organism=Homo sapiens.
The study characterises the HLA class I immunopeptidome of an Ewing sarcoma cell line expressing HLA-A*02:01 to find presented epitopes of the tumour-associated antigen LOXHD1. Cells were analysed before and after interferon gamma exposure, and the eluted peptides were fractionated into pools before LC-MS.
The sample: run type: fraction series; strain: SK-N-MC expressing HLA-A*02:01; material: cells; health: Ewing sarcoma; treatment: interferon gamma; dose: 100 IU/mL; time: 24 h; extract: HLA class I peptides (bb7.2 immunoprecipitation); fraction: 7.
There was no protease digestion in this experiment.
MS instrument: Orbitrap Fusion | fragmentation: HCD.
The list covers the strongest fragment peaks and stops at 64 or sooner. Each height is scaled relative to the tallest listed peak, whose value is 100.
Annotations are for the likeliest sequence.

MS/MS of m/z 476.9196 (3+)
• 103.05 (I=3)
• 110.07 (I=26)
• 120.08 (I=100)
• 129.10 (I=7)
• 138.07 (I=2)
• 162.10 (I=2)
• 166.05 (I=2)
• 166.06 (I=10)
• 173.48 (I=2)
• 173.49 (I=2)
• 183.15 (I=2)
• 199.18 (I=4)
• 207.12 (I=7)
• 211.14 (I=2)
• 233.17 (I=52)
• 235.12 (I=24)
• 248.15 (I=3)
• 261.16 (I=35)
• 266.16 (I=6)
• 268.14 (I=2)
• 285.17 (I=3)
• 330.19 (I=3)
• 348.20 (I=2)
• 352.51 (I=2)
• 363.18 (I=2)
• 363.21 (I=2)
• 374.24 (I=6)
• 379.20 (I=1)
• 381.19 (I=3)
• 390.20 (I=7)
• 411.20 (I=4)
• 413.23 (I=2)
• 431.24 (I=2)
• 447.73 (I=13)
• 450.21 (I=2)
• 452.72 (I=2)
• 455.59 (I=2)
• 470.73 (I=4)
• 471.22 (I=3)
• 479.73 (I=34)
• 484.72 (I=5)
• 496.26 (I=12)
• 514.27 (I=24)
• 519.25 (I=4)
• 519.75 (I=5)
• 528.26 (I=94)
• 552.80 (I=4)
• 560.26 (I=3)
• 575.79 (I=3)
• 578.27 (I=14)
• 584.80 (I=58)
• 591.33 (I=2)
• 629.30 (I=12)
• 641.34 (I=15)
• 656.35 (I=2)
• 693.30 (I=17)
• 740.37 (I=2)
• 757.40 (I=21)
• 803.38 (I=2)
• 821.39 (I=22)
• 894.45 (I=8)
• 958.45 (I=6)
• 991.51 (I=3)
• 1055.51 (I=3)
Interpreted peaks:
ion	m/z
y1	166.05
y3	450.21
y4	578.27
y5	693.30
y6	821.39
y6^2+	411.20
y7	958.45
y7^2+	479.73
y8	1055.51
y8^2+	528.26
y8^3+	352.51
y9^2+	584.80
y9^3+	390.20
y10^2+	641.34
b2	261.16
b3	374.24
y4-CH4SO	514.27
y4-H2O	560.26
y5-CH4SO	629.30
y6-CH4SO	757.40
y6-H2O	803.38
y6-CH4SO^2+	379.20
y7-CH4SO	894.45
y7-CH4SO^2+	447.73
y7-H2O^2+	470.73
y7-NH3^2+	471.22
y8-CH4SO	991.51
y8-CH4SO^2+	496.26
y8-H2O^2+	519.25
y9-CH4SO^2+	552.80
y9-H2O^2+	575.79
a2	233.17
precursor-CH4SO^3+	455.59
int LP-CO	183.15
int PH-CO	207.12
int LP	211.14
int PH	235.12
int HK	266.16
int QR	285.17
int LPH	348.20
int PHK	363.21
int HKD	381.19
int QRQ	413.23
imm H	110.07
imm F	120.08
y8-H2O^2+ isotope	519.75
Peptide matches:
#1 FLLPHKDQRQM(ox) (99%)
Theoretical neutral mass: 1427.7344 Da
Precursor error: +1.8 ppm
Matched intensity: 92%
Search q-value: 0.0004
Organism: Homo sapiens
Measured neutral mass: 1427.737 Da
Order not fixed by the main ion series: R9-Q10